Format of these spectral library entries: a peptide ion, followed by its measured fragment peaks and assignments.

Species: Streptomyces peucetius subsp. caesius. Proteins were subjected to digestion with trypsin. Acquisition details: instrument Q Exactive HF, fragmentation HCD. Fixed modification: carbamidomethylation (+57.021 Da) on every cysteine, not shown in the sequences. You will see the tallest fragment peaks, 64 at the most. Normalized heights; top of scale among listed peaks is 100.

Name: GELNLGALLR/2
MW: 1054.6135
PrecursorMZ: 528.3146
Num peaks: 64
84.045 9 imm E-H2O
84.081 5
86.097 100 imm L/I
101.071 4
102.055 10 imm E
110.071 5
120.081 8
124.039 3
129.103 8
130.065 16
136.076 3
141.066 19
143.117 3
147.112 3
158.092 3 y1-NH3
159.077 20 a2
170.060 7
173.128 4
175.119 29 y1
183.112 7
183.149 4
185.164 3
187.054 3
187.071 35 b2
197.128 5
199.181 8 int LL-CO
200.139 9 int LN-CO
201.122 5
211.107 5
213.087 3
215.138 4
216.122 4
225.122 4
227.174 3 int LL
228.135 25 int LN
237.134 5
242.149 6 int LGA
254.149 7
255.134 5
269.124 5
271.176 5 y2-NH3
282.144 3 b3-H2O
286.147 5
288.202 9 y2
300.155 9 b3
301.524 6
339.166 6
353.219 3
355.233 3 int LGAL
369.177 6
397.171 5 b4-NH3
401.286 11 y3
414.197 3 b4
472.326 13 y4
482.267 3
599.373 4
642.431 36 y6
687.339 3
705.360 3
739.449 8 y7-NH3
740.439 3
756.473 38 y7
852.530 4 y8-NH3
869.556 10 y8
Conf.: 99%

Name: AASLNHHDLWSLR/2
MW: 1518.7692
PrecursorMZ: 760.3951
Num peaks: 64
110.072 49 imm H
112.088 7 imm R-NH3
115.087 13 a2
129.102 8
136.075 9
143.082 15 b2
158.092 12 y1-NH3
159.077 8 int AS
159.092 9 imm W
173.129 16 int SL-CO
175.119 65 y1
185.092 9
201.123 13 int SL
212.103 22 b3-H2O
224.116 8 int NH-CO
230.114 38 b3
235.082 9
252.109 12 int NH
254.151 7
275.125 8 int HH
288.203 13 y2
297.193 7
301.501 8
315.166 7 int SLN
315.203 9
325.186 12 b4-H2O
375.235 26 y3
457.240 6 b5
463.749 18 y7(2+)
532.276 18 y8(2+)
549.275 8
561.314 21 y4
563.266 9
566.309 19 a6
572.271 9
580.783 6 y9-NH3(2+)
589.302 7 y9(2+)
594.299 20 b6
637.330 8 y10-NH3(2+)
646.341 12
668.279 12
674.399 75 y5
680.846 19 y11-NH3(2+)
686.341 8
689.357 18 y11(2+)
703.360 7 a7
731.365 11 b7
743.384 9
751.385 8 precursor-H2O(2+)
751.880 29 precursor-NH3(2+)
781.362 11
789.427 52 y6
829.354 7 b8-NH3
846.381 17 b8
909.458 9 y7-NH3
913.448 7
926.485 100 y7
959.468 8 b9
1063.544 44 y8
1064.564 21
1073.439 6
1160.551 11 y9-NH3
1177.589 28 y9
1178.575 16
Conf.: 99%